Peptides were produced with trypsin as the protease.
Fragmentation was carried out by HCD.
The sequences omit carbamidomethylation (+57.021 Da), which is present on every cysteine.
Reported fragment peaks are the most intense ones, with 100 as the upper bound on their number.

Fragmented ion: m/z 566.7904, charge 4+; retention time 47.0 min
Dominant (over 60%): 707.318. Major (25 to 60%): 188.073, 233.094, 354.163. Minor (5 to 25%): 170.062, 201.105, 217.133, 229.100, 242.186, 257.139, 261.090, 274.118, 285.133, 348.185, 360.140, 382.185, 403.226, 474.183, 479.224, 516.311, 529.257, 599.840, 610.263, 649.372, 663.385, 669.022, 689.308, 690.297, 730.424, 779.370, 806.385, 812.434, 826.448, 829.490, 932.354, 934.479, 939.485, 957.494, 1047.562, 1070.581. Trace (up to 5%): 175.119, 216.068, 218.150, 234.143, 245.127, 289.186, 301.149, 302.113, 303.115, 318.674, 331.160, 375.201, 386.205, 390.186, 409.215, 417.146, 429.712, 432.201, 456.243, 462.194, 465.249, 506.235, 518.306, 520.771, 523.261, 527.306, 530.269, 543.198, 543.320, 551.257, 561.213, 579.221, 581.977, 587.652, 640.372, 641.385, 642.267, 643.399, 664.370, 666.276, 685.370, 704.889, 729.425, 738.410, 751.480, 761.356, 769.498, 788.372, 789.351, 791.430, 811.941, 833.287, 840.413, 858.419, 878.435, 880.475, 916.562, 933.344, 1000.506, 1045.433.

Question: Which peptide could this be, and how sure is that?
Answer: MEPFHFKNSVIKVPMMNSK 99%

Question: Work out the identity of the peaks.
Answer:
201.105,int PM-28
217.133,int PF-28
229.100,int PM
233.094,a2
234.143,y2
242.186,int IK
245.127,int PF
257.139,int FH-28
261.090,b2
285.133,int FH
301.149,int NSV
331.160,y3-17
348.185,y3
354.163,y6^2
360.140,int PMM
382.185,int PFH
432.201,int FHF
462.194,y4-17
474.183,int PMMN
479.224,y4
529.257,int PFHF
561.213,int PMMNS
610.263,y5
642.267,b5
689.308,y6-18
690.297,y6-17
707.318,y6
738.410,y13^2
788.372,y7-18
789.351,y7-17
806.385,y7
811.941,y14^2
880.475,y15^2
934.479,y8
1047.562,y9